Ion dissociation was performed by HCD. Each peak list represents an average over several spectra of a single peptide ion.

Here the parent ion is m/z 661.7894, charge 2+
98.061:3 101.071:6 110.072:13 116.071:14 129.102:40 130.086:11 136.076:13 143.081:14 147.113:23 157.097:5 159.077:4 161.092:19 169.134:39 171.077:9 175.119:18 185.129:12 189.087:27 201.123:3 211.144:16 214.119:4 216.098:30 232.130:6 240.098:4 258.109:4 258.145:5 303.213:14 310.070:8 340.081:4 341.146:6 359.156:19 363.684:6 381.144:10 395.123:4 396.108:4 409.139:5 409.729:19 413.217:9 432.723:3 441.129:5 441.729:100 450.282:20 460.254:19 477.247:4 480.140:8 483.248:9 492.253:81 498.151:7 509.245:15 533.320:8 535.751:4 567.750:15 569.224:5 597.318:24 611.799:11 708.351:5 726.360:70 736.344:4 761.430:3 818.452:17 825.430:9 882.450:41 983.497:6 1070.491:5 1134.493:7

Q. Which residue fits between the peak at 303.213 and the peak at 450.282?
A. A residue mass of 147.068, that of phenylalanine (F), matches the observed gap of 147.069.

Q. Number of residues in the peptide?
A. Residues: 11.

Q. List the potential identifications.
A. STC[+47.9847]TGVEM[+15.9949]FRK (prob. 0.99)

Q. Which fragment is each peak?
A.
147.11 y1
303.21 y2
450.28 y3
597.32 y4
726.36 y5
363.68 y5(2+)
825.43 y6
413.22 y6(2+)
882.45 y7
441.73 y7(2+)
983.50 y8
492.25 y8(2+)
1134.49 y9
567.75 y9(2+)
189.09 b2
340.08 b3
441.13 b4
498.15 b5
129.10 y1-18
130.09 y1-17
533.32 y4-64
708.35 y5-18
761.43 y6-64
818.45 y7-64
409.73 y7-64(2+)
432.72 y7-18(2+)
460.25 y8-64(2+)
483.25 y8-18(2+)
1070.49 y9-64
535.75 y9-64(2+)
171.08 b2-18
480.14 b5-18
161.09 a2
157.10 int. GV
159.08 int. TG
258.15 int. TGV
310.07 int. C[+47.9847]TG
409.14 int. C[+47.9847]TGV

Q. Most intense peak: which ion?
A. The annotation at m/z 441.729 is y7(2+), which stands for the last 7 residues (GVEMFRK), charge 2+.

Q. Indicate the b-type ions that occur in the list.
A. b2, b3, b4 and b5.

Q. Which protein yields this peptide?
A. Elongation factor Tu 2 (tufB, P0CE48), residues 254 to 264; number of other genes with the same peptide: 1.